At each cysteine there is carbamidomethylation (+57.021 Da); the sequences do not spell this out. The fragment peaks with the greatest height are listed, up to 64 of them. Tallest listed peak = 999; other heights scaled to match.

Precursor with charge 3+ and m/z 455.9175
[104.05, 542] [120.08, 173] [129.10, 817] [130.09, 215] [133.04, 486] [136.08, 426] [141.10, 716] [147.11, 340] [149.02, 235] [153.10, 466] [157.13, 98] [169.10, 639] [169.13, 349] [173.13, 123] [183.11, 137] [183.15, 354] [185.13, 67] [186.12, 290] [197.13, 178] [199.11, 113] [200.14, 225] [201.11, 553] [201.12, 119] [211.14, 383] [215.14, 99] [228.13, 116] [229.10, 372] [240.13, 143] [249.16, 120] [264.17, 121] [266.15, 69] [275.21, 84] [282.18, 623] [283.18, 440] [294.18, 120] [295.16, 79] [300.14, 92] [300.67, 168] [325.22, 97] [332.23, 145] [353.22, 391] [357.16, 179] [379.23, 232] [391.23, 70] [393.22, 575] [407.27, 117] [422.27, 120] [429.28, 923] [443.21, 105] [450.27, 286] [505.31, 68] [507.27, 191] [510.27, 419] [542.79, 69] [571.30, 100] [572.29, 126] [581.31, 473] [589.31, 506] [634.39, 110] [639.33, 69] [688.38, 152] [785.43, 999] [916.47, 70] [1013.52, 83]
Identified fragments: y1 +K (147.11); y2 +K (275.21); y3 +G (332.23); y4 +P (429.28); y4^2 (215.14); y5 +C (589.31); y5^2 (295.16); y6 +V (688.38); y7 +P (785.43); y7^2 (393.22); y8 +M (916.47); y9 +P (1013.52); y9^2 (507.27); y10^2 +A (542.79); b2 +AP (169.10); b3 +L (282.18); b4 +A (353.22); b5 +P (450.27); b6 +M (581.31); y1-H2O (129.10); y1-NH3 (130.09); y5-NH3 (572.29); b3-H2O (264.17); a2 (141.10); a4 (325.22); a5 (422.27); int LA-CO (157.13); int PV-CO (169.13); int PL-CO (183.15); int LA (185.13); int GK (186.12); int PV (197.13); int PM-CO (201.11); int PL (211.14); int PM (229.10); int PGK (283.18); int APM (300.14); int PVC (357.16); int PLAP (379.23); int CPGK (443.21); int PLAPM (510.27); int PVCPGK (639.33); immonium M (104.05); immonium C(cam) (133.04)
First choice: APLAPMPVCPGKK [0.98]
PTMs: only the fixed ones
Calculated mass: 1364.7308 Da
Backbone bonds with an ion: 11 of 12
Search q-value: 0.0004
Species: Salmo salar
Measured neutral mass: 1364.731 Da
Peptide ends: one end was not made by the enzyme
Residues whose order the peaks leave open: A1-P2

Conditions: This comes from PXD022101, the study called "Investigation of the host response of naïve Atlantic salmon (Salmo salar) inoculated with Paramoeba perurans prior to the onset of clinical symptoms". This sample is of Salmo salar origin. Sample conditions: material: blood serum. The protein sample was treated with trypsin for digestion. Mass spectrometer: Q Exactive. Fragmentation method: HCD.